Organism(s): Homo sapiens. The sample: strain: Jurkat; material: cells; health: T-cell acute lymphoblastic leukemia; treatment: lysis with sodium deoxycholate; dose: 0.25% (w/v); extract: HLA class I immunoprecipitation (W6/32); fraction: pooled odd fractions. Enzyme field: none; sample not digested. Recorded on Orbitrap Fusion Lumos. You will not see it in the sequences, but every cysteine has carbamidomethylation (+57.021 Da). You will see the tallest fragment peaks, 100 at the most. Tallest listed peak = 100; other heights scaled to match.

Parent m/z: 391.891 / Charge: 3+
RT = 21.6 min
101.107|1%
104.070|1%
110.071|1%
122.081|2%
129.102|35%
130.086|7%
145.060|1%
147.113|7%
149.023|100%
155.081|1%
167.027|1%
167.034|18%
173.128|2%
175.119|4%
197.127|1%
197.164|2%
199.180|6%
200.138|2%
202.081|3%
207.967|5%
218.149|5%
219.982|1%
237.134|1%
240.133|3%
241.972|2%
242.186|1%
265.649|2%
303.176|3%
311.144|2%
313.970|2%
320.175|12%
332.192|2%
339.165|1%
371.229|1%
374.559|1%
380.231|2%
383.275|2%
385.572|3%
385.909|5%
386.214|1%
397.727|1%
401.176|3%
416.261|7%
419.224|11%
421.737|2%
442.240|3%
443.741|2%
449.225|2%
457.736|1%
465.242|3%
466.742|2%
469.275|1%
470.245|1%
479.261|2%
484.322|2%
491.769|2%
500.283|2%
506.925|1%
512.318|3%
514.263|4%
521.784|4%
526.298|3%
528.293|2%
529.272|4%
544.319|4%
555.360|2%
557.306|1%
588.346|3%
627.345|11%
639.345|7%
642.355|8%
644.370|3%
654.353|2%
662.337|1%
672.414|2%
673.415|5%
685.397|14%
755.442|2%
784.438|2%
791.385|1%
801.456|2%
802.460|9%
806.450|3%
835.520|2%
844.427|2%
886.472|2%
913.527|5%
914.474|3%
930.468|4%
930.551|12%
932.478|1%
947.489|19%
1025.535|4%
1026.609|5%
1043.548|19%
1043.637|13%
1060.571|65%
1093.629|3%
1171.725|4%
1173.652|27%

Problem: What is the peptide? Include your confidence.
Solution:
1. LIREDKSNAK | almost certain

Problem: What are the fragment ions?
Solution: Imm-K at 101.107, y1-H2O at 129.102, y1-NH3 at 130.086, y1 at 147.113, a2 at 199.180, y2-H2O at 200.138, y2 at 218.149, y5-NH3²⁺ at 265.649, y3 at 332.192, b3 at 383.275, prec-NH3³⁺ at 386.214, internal-RED at 401.176, y4 at 419.224, b7²⁺ at 421.737, y8-H2O²⁺ at 465.242, b8-NH3²⁺ at 470.245, a4 at 484.322, b4 at 512.318, internal-IRED at 514.263, y9-H2O²⁺ at 521.784, internal-REDK at 529.272, b5 at 627.345, b6 at 755.442, y7 at 791.385, y8-NH3 at 930.468, y8 at 947.489, y9-NH3 at 1043.548, y9 at 1060.571, prec at 1173.652
Probably co-isolated: KLKEKQIQR (3+, m/z 390.92): y1 at 175.119, b2 at 242.186, y2 at 303.176, y3 at 416.261, y4 at 544.319, y5 at 672.414, y6 at 801.456